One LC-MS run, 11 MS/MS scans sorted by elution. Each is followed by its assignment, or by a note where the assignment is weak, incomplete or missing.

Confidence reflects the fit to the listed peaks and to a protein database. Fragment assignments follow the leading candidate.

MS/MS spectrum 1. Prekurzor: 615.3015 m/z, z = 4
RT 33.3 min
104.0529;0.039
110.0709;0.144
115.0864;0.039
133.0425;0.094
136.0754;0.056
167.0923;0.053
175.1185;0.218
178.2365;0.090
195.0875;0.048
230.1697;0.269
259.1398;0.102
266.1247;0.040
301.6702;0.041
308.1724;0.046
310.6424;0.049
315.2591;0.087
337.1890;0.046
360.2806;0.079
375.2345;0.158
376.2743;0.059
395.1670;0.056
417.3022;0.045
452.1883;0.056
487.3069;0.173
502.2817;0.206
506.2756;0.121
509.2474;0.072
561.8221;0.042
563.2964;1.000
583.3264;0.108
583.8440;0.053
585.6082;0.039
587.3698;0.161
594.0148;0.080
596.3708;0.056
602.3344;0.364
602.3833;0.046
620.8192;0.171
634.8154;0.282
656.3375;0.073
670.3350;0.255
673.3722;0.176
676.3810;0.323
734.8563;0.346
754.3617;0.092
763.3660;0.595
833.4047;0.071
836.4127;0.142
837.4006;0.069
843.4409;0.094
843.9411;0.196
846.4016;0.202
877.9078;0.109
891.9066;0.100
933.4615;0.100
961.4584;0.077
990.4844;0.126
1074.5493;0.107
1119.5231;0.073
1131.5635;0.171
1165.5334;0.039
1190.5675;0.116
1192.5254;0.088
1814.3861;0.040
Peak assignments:
mz,ion
563.2964,y5
763.3660,b12++
602.3344,b3
734.8563,b11++
676.3810,y6
634.8154,b9++
230.1697,intact tag
670.3350,b10++
175.1185,y1
673.3722,b4
487.3069,b2
1131.5635,b8
375.2345,y3
110.0709,imm(H)
836.4127,y7
990.4844,y9
506.2756,y4
1190.5675,y11
1074.5493,b7
259.1398,y2-NH3
933.4615,y8
891.9066,b14++
133.0425,imm(C(cam))
754.3617,b12-H2O++
961.4584,b6
1119.5231,y10
509.2474,b12+++
833.4047,b5
395.1670,int GHAE
167.0923,int GH-CO
195.0875,int GH
337.1890,b4++
308.1724,int LGH
301.6702,b3++
266.1247,int GHA
104.0529,imm(M)
Sequences that fit:
  K[TMT6plex]EDAC[Carbamidomethyl]QLGHAEGPC[Carbamidomethyl]LGMVTR 85%
  [TMT6plex]-KEDAC[Carbamidomethyl]QLGHAEGPC[Carbamidomethyl]LGMVTR 10%
The fragments leave the site open.
Modifications: a TMT 6/10/11-plex tag on K1, carbamidomethylation on C5 and carbamidomethylation on C14
Explained intensity: 72%
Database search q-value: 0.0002

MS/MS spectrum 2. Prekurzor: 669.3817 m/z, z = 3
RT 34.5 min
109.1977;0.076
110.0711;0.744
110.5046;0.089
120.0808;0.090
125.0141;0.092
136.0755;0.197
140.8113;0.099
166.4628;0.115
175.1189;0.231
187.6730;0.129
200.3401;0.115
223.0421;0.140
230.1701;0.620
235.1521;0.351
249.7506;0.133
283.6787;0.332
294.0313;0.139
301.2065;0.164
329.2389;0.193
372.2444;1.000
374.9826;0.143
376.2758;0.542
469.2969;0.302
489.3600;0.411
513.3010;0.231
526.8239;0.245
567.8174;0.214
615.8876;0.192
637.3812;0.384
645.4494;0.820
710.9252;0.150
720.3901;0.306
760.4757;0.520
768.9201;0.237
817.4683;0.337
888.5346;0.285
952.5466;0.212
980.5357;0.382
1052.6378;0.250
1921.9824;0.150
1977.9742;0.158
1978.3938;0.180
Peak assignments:
mz,ion
372.2444,b2
645.4494,y4
110.0711,imm(H)
230.1701,intact tag
376.2758,y1
760.4757,y5
489.3600,y2
980.5357,b8
720.3901,y11++
469.2969,b3
888.5346,y6
768.9201,y12++
513.3010,y7++
952.5466,a8
136.0755,imm(Y)
301.2065,b1
Sequences that fit:
  [TMT6plex]-AAPPPPGYHQN[Deamidated]GVIK[TMT6plex] via the M+1 peak 90%
Modifications: a TMT 6/10/11-plex tag on the N-terminus, deamidation on N11 and a TMT 6/10/11-plex tag on K15
Explained intensity: 60%

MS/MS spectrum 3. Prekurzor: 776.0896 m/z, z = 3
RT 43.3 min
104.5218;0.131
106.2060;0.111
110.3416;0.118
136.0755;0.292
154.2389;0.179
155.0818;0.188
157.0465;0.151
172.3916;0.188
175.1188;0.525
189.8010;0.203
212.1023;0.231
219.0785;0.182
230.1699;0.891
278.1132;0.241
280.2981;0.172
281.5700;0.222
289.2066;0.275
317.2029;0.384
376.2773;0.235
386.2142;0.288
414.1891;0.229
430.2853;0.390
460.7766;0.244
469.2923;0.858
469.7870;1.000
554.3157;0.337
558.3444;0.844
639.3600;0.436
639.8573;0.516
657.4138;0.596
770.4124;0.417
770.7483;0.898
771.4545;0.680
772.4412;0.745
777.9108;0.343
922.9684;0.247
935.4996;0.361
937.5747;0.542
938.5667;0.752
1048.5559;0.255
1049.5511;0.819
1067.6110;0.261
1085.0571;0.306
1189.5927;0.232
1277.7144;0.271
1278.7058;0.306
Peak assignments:
mz,ion
770.7483,p-NH3+++ isotope
230.1699,intact tag
469.2923,y6++
558.3444,b3
1049.5511,b7
772.4412,b5
657.4138,b4
937.5747,y6
175.1188,y1
639.8573,y9++ isotope
639.3600,y9++
770.4124,p-NH3+++
430.2853,b2
317.2029,b1
935.4996,b6
777.9108,y11++
136.0755,imm(Y)
386.2142,y3
289.2066,a1
1277.7144,y9
460.7766,y6-NH3++
278.1132,int YN
212.1023,int NP
Sequences that fit:
  [TMT6plex]-SIQVN[Deamidated]YNPNEPPK[TMT6plex]PNR 98%
Modifications: a TMT 6/10/11-plex tag on the N-terminus, deamidation on N5 and a TMT 6/10/11-plex tag on K13
Explained intensity: 63%
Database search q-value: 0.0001

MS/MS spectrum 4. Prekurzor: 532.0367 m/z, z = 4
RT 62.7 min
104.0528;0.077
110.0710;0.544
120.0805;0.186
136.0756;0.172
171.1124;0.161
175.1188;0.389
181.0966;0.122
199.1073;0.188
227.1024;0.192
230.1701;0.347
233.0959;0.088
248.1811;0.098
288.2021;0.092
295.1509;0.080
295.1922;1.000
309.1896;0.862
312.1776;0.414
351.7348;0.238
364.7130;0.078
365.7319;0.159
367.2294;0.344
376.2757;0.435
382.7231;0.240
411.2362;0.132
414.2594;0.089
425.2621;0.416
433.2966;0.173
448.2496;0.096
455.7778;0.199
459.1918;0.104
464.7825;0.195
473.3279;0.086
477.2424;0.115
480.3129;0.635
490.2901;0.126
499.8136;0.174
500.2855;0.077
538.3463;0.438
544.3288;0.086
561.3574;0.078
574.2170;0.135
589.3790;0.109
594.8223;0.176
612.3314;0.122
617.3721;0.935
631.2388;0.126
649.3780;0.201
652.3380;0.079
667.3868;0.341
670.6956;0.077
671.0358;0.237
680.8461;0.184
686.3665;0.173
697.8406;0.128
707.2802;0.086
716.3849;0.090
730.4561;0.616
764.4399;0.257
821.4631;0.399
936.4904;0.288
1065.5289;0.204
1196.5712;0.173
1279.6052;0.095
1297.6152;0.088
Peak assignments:
mz,ion
617.3721,b3
309.1896,b3++
480.3129,b2
730.4561,b4
110.0710,imm(H)
538.3463,y4
425.2621,y3
312.1776,y2
821.4631,y7
175.1188,y1
230.1701,intact tag
367.2294,b1
667.3868,y5
936.4904,y8
764.4399,y6
382.7231,y6++
1065.5289,y9
649.3780,y5-H2O
455.7778,b6-H2O++
464.7825,b6++
227.1024,int PE
199.1073,int PT
680.8461,b10++
594.8223,b8++
1196.5712,y10
171.1124,int PT-CO
365.7319,b4++
574.2170,int PTMEN[Deamidated]
411.2362,y7++
697.8406,y12++
631.2388,int PTMEN[Deamidated]G
181.0966,int PT-H2O
589.3790,a3
459.1918,int PTME
1279.6052,y11-H2O
414.2594,b5++
1297.6152,y11
233.0959,int TM
295.1509,y2-NH3
652.3380,b9++
104.0528,imm(M)
Sequences that fit:
  [TMT6plex]-HLHIPTMEN[Deamidated]GPELIHR via the M+1 peak 90%
Modifications: a TMT 6/10/11-plex tag on the N-terminus and deamidation on N9
Explained intensity: 73%

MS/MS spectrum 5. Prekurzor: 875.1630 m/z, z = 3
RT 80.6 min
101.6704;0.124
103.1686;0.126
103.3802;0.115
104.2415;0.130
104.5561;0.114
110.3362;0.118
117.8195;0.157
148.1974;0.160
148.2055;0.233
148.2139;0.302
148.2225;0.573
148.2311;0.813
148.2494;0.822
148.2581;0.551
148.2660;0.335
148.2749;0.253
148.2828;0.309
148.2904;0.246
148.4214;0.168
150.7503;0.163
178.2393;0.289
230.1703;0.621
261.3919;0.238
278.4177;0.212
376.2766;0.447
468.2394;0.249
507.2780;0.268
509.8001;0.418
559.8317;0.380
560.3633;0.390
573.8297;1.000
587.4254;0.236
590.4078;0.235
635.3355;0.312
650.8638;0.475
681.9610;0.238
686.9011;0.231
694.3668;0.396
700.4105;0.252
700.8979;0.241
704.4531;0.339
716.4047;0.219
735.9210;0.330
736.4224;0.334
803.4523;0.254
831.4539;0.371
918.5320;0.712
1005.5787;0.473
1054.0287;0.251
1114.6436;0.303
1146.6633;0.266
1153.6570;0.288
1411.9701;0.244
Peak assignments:
mz,ion
573.8297,b7++
230.1703,intact tag
650.8638,b9++
1005.5787,y7
376.2766,y1
509.8001,b6++
704.4531,y4
736.4224,b11++ isotope
735.9210,b11++
1146.6633,b7
700.4105,b10++
587.4254,b1
590.4078,y3
Sequences that fit:
  [TMT6plex]-K[TMT6plex]DSSAAQPGVAFSVDNTIK[TMT6plex] via the M+1 peak 99%
Modifications: a TMT 6/10/11-plex tag on the N-terminus, a TMT 6/10/11-plex tag on K1 and a TMT 6/10/11-plex tag on K19
Explained intensity: 31%
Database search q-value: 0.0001

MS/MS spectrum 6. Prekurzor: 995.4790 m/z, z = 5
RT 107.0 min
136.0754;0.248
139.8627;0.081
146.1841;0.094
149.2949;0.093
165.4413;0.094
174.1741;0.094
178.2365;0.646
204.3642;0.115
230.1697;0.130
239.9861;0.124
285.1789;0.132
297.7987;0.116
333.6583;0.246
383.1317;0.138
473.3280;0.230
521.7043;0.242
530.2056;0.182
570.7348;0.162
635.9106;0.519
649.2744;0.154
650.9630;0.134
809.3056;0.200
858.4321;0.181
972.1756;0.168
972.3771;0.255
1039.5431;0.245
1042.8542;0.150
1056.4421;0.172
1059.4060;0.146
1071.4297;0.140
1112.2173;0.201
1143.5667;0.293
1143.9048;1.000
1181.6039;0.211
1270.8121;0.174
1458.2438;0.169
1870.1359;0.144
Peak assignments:
mz,ion
1143.9048,y26+++
635.9106,y7++
972.3771,b6
136.0754,imm(Y)
473.3280,y2
1181.6039,y17++
809.3056,b5
1270.8121,y7
1458.2438,y21++
649.2744,b4
1059.4060,b7
230.1697,intact tag
Sequences that fit:
  [TMT6plex]-DSC[Carbamidomethyl]GC[Carbamidomethyl]YSVSSVLPGC[Carbamidomethyl]AEPWNRGEN[Deamidated]FSC[Carbamidomethyl]TASHPELK[TMT6plex]TPK[TMT6plex] 25%
  [TMT6plex]-DSC[Carbamidomethyl]GC[Carbamidomethyl]YSVSSVLPGC[Carbamidomethyl]AEPWN[Deamidated]RGENFSC[Carbamidomethyl]TASHPELK[TMT6plex]TPK[TMT6plex] 20%
  [TMT6plex]-DSC[Carbamidomethyl]GC[Carbamidomethyl]YSVSSVLPGC[Carbamidomethyl]AEPWNRGENFSC[Carbamidomethyl]TASHPELK[TMT6plex]TPK[TMT6plex] via the M+1 peak 10%
  none of these 45%

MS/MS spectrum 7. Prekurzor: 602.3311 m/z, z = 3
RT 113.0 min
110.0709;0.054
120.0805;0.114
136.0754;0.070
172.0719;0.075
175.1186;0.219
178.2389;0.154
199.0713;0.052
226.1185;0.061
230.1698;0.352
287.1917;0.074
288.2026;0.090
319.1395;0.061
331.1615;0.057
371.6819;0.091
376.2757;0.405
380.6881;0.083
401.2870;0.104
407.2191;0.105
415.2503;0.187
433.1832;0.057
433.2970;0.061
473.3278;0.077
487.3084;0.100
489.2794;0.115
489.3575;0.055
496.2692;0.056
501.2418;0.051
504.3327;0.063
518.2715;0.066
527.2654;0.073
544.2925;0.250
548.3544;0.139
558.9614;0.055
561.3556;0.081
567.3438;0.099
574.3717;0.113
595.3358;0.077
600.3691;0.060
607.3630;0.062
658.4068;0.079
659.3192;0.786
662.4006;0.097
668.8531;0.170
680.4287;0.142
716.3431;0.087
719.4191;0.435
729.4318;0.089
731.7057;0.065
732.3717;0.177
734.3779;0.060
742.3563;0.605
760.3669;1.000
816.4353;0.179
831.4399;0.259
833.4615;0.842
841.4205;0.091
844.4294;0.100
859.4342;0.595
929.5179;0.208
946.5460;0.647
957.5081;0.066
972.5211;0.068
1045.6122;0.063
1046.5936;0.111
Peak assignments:
mz,ion
760.3669,b5
833.4615,y7
659.3192,b4
946.5460,y8
742.3563,b5-H2O
859.4342,b6
719.4191,y6
230.1698,intact tag
831.4399,a6
544.2925,b3
175.1186,y1
929.5179,y8-NH3
415.2503,b2
816.4353,y7-NH3
732.3717,a5
548.3544,y4
120.0805,imm(F)
401.2870,y3
662.4006,y5
841.4205,b6-H2O
288.2026,y2
172.0719,int NG
287.1917,b1
527.2654,b3-NH3
972.5211,b7
1045.6122,y9
319.1395,int GNF
433.1832,int NGNF
Sequences that fit:
  [TMT6plex]-GQEDTVLNGNFIIR 99%
Modifications: a TMT 6/10/11-plex tag on the N-terminus
Explained intensity: 70%
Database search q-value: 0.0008

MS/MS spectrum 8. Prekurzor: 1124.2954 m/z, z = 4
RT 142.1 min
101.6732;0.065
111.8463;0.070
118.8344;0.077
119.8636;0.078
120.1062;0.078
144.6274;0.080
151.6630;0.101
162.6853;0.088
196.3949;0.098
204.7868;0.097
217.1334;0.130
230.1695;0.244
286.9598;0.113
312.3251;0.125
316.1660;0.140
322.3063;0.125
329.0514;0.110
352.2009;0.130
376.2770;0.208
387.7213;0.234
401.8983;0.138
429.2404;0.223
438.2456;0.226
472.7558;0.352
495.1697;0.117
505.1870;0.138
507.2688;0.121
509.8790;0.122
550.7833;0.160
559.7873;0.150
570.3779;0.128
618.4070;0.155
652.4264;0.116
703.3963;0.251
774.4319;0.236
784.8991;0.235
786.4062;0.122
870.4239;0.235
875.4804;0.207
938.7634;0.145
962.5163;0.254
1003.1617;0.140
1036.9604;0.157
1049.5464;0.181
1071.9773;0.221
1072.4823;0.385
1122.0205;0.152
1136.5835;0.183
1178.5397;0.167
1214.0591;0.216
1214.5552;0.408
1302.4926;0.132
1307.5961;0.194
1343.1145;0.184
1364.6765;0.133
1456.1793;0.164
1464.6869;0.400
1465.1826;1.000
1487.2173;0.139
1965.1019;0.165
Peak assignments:
mz,ion
1465.1826,y24++ isotope
1214.5552,y19++ isotope
1464.6869,y24++
1072.4823,y16++ isotope
962.5163,b7
703.3963,b4
230.1695,intact tag
774.4319,b5
870.4239,y12++
1071.9773,y16++
1214.0591,y19++
376.2770,y1
875.4804,b6
1136.5835,b9
1049.5464,b8
1178.5397,y18++
1456.1793,y24-NH3++
316.1660,int PFA
1364.6765,b11
Sequences that fit:
  [TMT6plex]-TPFQATSSSLDTVPFASVANVAC[Carbamidomethyl]GDGDEGREHYFLC[Carbamidomethyl]K[TMT6plex] via the M+2 peak 85%
  none of these 15%
Modifications: a TMT 6/10/11-plex tag on the N-terminus, carbamidomethylation on C23, carbamidomethylation on C36 and a TMT 6/10/11-plex tag on K37
Explained intensity: 48%
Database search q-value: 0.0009

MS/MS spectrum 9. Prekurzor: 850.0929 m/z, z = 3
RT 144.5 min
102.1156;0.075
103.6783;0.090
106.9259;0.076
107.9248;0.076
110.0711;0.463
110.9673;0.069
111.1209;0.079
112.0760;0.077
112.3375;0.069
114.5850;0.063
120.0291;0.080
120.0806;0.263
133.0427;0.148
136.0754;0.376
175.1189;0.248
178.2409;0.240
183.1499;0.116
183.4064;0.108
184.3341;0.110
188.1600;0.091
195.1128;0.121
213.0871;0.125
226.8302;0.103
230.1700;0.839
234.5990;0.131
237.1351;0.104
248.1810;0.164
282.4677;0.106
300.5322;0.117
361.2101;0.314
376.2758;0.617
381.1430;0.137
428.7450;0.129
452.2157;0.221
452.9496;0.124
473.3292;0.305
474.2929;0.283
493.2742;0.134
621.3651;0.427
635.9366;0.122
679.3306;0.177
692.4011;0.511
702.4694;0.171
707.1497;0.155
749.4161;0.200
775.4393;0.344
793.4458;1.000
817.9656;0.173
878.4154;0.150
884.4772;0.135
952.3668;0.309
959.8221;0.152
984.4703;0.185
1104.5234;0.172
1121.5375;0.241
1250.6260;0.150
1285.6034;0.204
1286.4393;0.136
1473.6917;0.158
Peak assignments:
mz,ion
793.4458,b5
230.1700,intact tag
692.4011,b4
110.0711,imm(H)
621.3651,b3
136.0754,imm(Y)
775.4393,b5-H2O
361.2101,b1
474.2929,b2
120.0806,imm(F)
175.1189,y1
1121.5375,y9
679.3306,y5
Sequences that fit:
  [TMT6plex]-MLFATPPSSTYEEALGYFHR via the M+2 peak 90%
Modifications: a TMT 6/10/11-plex tag on the N-terminus
Explained intensity: 45%
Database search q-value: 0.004

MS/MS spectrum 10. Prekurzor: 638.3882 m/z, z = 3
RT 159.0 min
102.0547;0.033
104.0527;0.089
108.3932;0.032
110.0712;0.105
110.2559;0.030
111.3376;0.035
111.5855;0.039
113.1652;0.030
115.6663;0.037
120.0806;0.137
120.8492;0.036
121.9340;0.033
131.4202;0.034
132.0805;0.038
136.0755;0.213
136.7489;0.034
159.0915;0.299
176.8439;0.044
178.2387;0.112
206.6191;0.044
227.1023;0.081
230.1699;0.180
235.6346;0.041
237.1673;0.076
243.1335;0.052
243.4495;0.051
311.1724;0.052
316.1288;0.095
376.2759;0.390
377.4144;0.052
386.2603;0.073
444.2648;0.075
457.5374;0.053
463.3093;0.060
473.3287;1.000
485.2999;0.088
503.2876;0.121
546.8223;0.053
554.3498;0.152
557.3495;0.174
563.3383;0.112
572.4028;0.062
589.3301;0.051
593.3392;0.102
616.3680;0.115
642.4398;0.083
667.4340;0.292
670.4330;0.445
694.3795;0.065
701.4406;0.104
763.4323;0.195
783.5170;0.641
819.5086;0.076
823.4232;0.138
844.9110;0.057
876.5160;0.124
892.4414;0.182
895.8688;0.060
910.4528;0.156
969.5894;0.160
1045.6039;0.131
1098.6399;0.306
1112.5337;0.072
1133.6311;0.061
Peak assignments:
mz,ion
473.3287,y2
783.5170,b5
670.4330,b4
376.2759,y1
1098.6399,b7
159.0915,imm(W)
230.1699,intact tag
557.3495,b3
969.5894,b6
701.4406,y4
316.1288,int WE
642.4398,a4
237.1673,y2++
444.2648,b2
572.4028,y3
243.1335,int EI
102.0547,imm(E)
Sequences that fit:
  [TMT6plex]-VDLIIWEIEVPK[TMT6plex] via the M+1 peak 99%
Modifications: a TMT 6/10/11-plex tag on the N-terminus and a TMT 6/10/11-plex tag on K12
Explained intensity: 51%
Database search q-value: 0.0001

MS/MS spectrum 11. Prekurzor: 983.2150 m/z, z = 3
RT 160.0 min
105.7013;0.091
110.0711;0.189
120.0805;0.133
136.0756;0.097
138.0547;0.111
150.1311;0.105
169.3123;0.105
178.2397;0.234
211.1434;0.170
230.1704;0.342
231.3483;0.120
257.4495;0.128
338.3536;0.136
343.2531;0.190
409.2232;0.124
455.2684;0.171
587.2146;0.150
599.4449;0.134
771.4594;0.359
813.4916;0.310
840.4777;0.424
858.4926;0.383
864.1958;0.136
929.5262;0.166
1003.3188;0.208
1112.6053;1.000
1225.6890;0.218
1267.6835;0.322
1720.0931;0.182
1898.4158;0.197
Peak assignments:
mz,ion
1112.6053,y11
840.4777,y16++
858.4926,b5
771.4594,b4
230.1704,intact tag
1267.6835,b10
813.4916,y8
1225.6890,y12
343.2531,b1
455.2684,int PPIF
211.1434,int PI
120.0805,imm(F)
Sequences that fit:
  [TMT6plex]-LWLESPPGSAPPIFLPSDGQALVLGR via the M+1 peak 90%
Modifications: a TMT 6/10/11-plex tag on the N-terminus
Explained intensity: 61%
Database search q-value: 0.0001

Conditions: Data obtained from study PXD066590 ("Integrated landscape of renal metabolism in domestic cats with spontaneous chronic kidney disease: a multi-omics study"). The sample under study is from Felis catus. The study profiles metabolic reprogramming in the kidneys of domestic cats with spontaneous chronic kidney disease, comparing healthy controls, early-stage (IRIS 1/2) and late-stage (IRIS 3/4) CKD. Renal cortex and medulla proteomes were measured with TMT 6-plex multiplexing, with pooled reference channels in every set, alongside serum metabolomics and tissue RNA-seq. Sample details: material: kidney medulla. Protein digestion was performed with trypsin. The spectra were recorded on Orbitrap Fusion Lumos.